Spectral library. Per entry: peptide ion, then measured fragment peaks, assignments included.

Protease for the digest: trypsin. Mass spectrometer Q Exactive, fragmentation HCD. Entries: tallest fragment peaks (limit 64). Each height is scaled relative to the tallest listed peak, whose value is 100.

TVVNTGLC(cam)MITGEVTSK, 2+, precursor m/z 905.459
129.10=17 "y1-H2O"
136.08=15
157.13=46
173.13=86 "a2"
175.12=27
185.13=50
201.12=100 "b2"
214.12=13
216.10=16
229.12=13
254.15=62 "int TGL-H2O"
272.16=67 "int TGL"
300.19=17 "b3"
314.18=13
315.17=13 "int VNT"
316.15=36
327.13=13
335.19=23 "y3"
339.24=17
367.23=24
369.17=17
387.19=14 "int TGEV"
396.23=40
397.22=26
434.26=16 "y4"
440.21=35
458.22=17
500.27=14
544.28=20
553.30=13
620.32=25 "y6"
691.35=14
711.37=13
721.37=49 "y7"
730.36=24
748.37=73
796.89=14 "y15-NH3^2+"
801.40=29
819.41=93
834.46=23 "y8"
874.43=15
896.95=13 "prec-NH3^2+"
900.47=16
918.48=55
965.50=26 "y9"
1031.44=14
1032.44=14
1063.53=13
1081.54=53
1125.53=58 "y10"
1182.59=33
1221.60=26
1238.61=17 "y11"
1239.61=99
1292.64=13
1295.63=51 "y12"
1310.64=51
1379.69=16
1396.68=27 "y13"
1407.67=20
1425.68=83
1510.72=29 "y14"
1609.79=14 "y15"
1625.79=15
Estimated confidence: 99%

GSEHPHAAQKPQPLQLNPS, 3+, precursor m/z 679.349
147.08=5
165.05=3
175.12=6
182.08=8
185.09=4 "y2-H2O"
203.10=100 "y2"
226.12=5 "int PQ"
239.11=4
252.10=6
270.11=4
283.09=6
283.14=7
294.14=11
310.15=4
317.15=4 "y3"
339.20=6 "int QPL"
351.17=9
368.20=5
369.18=10
383.16=5 "a4"
386.20=3
411.16=16 "b4"
500.66=5
536.27=4
566.33=5 "int PLQLN"
615.31=7
626.29=4
634.81=3 "b12^2+"
643.69=6
645.28=4
661.24=14
661.34=5
670.35=4
697.28=8
706.16=4
716.31=5 "b7"
739.88=7 "b14^2+"
748.39=5
787.34=4 "b8"
791.44=3
795.39=3 "b15-NH3^2+"
795.90=4
803.91=20 "b15^2+"
810.36=6
819.25=3
823.43=5
831.38=14
832.40=3
846.45=5
851.93=3 "b16-NH3^2+"
860.45=21 "b16^2+"
868.96=3
894.96=5
900.45=4
908.46=4 "b17-H2O^2+"
908.96=13 "b17-NH3^2+"
915.41=7 "b9"
917.47=60 "b17^2+"
983.46=5
991.43=11
1043.50=6 "b10"
1048.43=8
1268.61=6 "b12"
1423.78=7
Estimated confidence: 99%

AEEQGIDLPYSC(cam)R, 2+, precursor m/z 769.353
110.07=10
120.08=25
129.07=9
129.10=21
136.08=21 "Y immonium"
143.12=17
147.11=10
171.08=8
173.09=16 "a2"
175.12=26 "y1"
186.09=7 "int QG"
187.07=9
199.18=10
201.09=33 "b2"
201.12=7
216.10=12
217.14=7
219.15=10
226.12=8
230.11=8 "int EQ-CO"
240.10=14 "int EQ-H2O"
246.16=7
258.11=13 "int EQ"
260.20=14
286.14=8 "int GID"
290.19=9
299.17=8 "int QGI"
317.19=7
330.13=11 "b3"
351.13=7
369.14=14 "int EEQ-H2O"
386.17=7
387.15=8 "int EEQ"
422.18=9 "y3"
445.25=14
497.20=9 "b5-H2O"
510.25=11
515.21=16 "b5"
544.32=9
657.41=11
658.33=7
675.34=7
678.27=8
682.30=100 "y5"
689.41=7
703.35=8
717.36=8
733.36=9
743.33=8
760.38=51
772.43=19
795.38=33 "y6"
843.47=29
856.40=8 "b8"
910.41=67 "y7"
977.48=7
1006.53=35
1023.50=18 "y8"
1080.51=45 "y9"
1108.54=8
1134.59=9
1208.58=8 "y10"
1235.64=8
1322.66=11
Estimated confidence: 99%

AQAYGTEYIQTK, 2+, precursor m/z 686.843
96.78=8
101.07=16 "Q immonium"
102.06=9 "E immonium"
110.07=8
120.08=20
129.10=41 "y1-H2O"
130.09=8 "y1-NH3"
136.08=26 "Y immonium"
143.12=21
147.08=7
147.11=20 "y1"
157.13=8
159.08=9 "int GT"
171.11=13
173.13=11
175.12=24
183.08=34 "b2-NH3"
183.15=8
185.13=15
186.09=11
199.11=8
200.10=100 "b2"
201.09=10
201.12=17
203.10=9
207.11=8
216.10=7
219.13=10
228.13=8
230.11=14 "int QT"
240.13=8
244.09=12
257.12=13
258.15=8
271.14=60 "b3"
300.19=14
311.14=10
328.16=11
329.18=8
359.19=8 "y3-NH3"
376.22=13 "y3"
413.28=8
440.17=16
484.31=9
489.30=12 "y4"
548.27=11
555.28=10
560.32=10
652.36=11 "y5"
668.32=9
677.82=8
678.34=9
718.37=19
781.41=11 "y6"
817.44=20
882.46=11 "y7"
914.49=10
916.51=15
930.46=10
939.48=45 "y8"
959.52=11
1044.56=7
1102.54=37 "y9"
1173.58=48 "y10"
Estimated confidence: 99%